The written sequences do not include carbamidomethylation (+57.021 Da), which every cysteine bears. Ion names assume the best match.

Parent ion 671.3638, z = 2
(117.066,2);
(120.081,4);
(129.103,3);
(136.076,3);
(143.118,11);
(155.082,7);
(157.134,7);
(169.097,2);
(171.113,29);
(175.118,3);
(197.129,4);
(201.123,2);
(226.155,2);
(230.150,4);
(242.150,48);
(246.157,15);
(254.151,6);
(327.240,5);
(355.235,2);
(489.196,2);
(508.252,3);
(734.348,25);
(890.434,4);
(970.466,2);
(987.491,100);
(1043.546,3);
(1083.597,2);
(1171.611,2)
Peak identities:
mz,ion
120.08,immonium F
143.12,a2
155.08,int PG
171.11,b2
175.12,y1
197.13,int VP
242.15,b3
246.16,y2
254.15,int PGV
327.24,a4
355.24,b4
489.20,int PEFD
508.25,y4
734.35,y6
890.43,y8
970.47,y9-NH3
987.49,y9
1171.61,y11
Interpretation: AVAIPGVPEFDAR
Match probability: 0.99
Theoretical neutral mass: 1340.7089 Da; Precursor error: +3.1 ppm; Bond coverage: 8 of 12; Residues whose order the peaks leave open: A1-V2, G6-V7, P8-E9, F10-D11

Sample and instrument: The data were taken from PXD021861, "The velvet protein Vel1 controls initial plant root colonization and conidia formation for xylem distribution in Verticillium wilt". The sample derives from Verticillium dahliae JR2. Sample conditions: strain: JR2; material: mycelium; medium: potato dextrose medium; time: 72 h growth; extract: GFP-Trap affinity pull-down. Proteolytic enzyme: trypsin. The data come from Q Exactive HF. Multiply charged fragments may be listed at their singly charged m/z, since the data were charge-deconvoluted.